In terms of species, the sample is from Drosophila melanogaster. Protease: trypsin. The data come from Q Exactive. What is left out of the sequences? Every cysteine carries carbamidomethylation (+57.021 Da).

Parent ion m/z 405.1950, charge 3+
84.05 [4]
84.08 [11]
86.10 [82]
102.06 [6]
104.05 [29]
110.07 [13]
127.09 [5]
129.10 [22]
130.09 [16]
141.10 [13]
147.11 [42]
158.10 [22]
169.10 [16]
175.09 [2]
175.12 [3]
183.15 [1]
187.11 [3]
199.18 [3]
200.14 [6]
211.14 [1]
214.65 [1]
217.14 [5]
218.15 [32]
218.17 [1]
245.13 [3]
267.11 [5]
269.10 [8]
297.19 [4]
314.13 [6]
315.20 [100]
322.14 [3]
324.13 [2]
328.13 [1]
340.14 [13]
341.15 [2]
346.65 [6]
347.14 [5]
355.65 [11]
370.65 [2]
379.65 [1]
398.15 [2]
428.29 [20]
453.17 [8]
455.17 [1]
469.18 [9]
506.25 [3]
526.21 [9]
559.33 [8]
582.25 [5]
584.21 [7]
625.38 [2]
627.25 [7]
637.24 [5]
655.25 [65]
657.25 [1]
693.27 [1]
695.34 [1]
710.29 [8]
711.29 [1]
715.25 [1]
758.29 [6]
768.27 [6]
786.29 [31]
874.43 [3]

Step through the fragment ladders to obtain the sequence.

The precursor, m/z 405.1950 with charge state 3+, has neutral mass 1212.563 Da.

Stepping through the y ions from the C-terminus, beginning from water plus a proton (19.018):
y1 147.11: +128.09 = K
y2 218.15: +71.04 = A
y3 315.20: +97.05 = P
y4 428.29: +113.09 = L/I
y5 559.33: +131.04 = M
y? 874.43: +315.10 = unidentified residues
Spacing between the final y ion and MH+: 339.14 = unidentified residues

In the b series, reading runs from the N-terminus and begins at a proton (1.007):
b? 340.14: +339.13 = unidentified residues
b? 469.18: +129.04 = E
b? 526.21: +57.03 = G
b? 655.25: +129.04 = E
b? 786.29: +131.04 = M

So far the sequence reads [339.13 Da]EGEMLPAK, with masses in place of the unread parts. L is written for L/I.

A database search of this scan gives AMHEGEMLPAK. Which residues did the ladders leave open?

AMH accounts for the 339.13 gap (calc. 339.137).
Calculated mass 1212.563 Da; observed 1212.563 Da.

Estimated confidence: 99%
Explained peaks: 147.11: y1, 218.15: y2, 315.20: y3, 158.10: y3^2+, 428.29: y4, 214.65: y4^2+, 559.33: y5, 874.43: y8, 506.25: y9^2+, 340.14: b3, 469.18: b4, 526.21: b5, 655.25: b6, 328.13: b6^2+, 786.29: b7, 129.10: y1-H2O, 130.09: y1-NH3, 200.14: y2-H2O, 297.19: y3-H2O, 322.14: b3-H2O, 637.24: b6-H2O, 768.27: b7-H2O, 175.09: a2, 627.25: a6, 758.29: a7, 141.10: int(PA-CO), 169.10: int(PA), 183.15: int(LP-CO), 211.14: int(LP), 217.14: int(ML-CO), 245.13: int(ML), 267.11: int(HE), 269.10: int(MH), 324.13: int(HEG), 398.15: int(MHE), 453.17: int(HEGE), 455.17: int(MHEG), 84.05: immonium E-H2O, 84.08: immonium K-NH3, 86.10: immonium L/I, 102.06: immonium E, 104.05: immonium M, 110.07: immonium H